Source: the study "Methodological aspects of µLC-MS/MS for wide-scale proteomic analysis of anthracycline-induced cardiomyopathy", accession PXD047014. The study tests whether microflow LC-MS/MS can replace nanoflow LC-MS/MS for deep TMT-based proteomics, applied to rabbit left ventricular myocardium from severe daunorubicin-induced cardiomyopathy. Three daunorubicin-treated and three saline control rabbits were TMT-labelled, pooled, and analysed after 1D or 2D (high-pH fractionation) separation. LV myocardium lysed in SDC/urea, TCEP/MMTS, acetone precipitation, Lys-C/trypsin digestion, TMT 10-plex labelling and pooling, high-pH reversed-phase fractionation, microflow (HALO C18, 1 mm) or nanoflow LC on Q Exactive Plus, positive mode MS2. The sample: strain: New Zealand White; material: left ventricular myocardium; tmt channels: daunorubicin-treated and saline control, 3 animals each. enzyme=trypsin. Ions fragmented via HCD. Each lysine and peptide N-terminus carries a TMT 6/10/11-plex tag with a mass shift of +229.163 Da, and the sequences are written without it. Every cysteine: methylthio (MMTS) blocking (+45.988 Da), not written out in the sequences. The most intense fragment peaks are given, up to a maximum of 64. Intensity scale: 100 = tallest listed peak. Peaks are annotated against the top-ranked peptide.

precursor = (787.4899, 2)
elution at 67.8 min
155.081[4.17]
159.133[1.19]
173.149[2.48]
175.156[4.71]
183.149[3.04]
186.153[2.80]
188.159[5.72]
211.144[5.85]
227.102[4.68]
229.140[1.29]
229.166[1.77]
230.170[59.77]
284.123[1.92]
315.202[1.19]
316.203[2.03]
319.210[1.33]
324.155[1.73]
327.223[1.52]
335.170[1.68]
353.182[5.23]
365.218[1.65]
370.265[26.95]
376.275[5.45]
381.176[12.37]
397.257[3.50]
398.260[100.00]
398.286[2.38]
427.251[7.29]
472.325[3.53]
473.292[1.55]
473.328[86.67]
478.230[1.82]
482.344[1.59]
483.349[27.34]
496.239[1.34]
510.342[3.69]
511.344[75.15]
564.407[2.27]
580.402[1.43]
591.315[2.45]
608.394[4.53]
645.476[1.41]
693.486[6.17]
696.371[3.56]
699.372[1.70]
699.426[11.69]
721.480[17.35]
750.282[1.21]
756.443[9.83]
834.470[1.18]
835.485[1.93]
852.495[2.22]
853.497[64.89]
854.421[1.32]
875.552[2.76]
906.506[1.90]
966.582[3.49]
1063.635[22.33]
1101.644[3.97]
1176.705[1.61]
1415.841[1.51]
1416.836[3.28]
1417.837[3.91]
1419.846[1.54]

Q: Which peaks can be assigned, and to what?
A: y(1) = 376.275; y(2) = 473.328; y(4) = 699.426; y(5) = 756.443; y(6) = 853.497; y(6) 2+ = 427.251; y(7) = 966.582; y(8) = 1063.635; y(9) = 1176.705; b(1) = 327.223; b(2) = 398.260; b(3) = 511.344; b(4) = 608.394; b(5) = 721.480; b(7) = 875.552; b(9) = 1101.644; y(6)-H2O = 835.485; a(2) = 370.265; a(3) = 483.349; a(4) = 580.402; a(5) = 693.486; internal-PG = 155.081; internal-IP-CO = 183.149; internal-IP = 211.144; internal-PE = 227.102; internal-GPE = 284.123; internal-PEP = 324.155; internal-PLPG = 365.218; internal-PGPE = 381.176; internal-PGPEP = 478.230; internal-PLPGPE = 591.315; whole tag = 230.170

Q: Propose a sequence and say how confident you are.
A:
  PAIPLPGPEPK: 99%

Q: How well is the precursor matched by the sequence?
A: The error is +0.5 ppm, given a calculated m/z of 787.4895.

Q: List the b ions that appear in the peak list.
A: b1, b2, b3, b4, b5, b7 and b9.

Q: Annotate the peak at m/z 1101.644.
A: The identity of the m/z 1101.644 peak is b(9): the first 9 residues (PAIPLPGPE), charge 1+.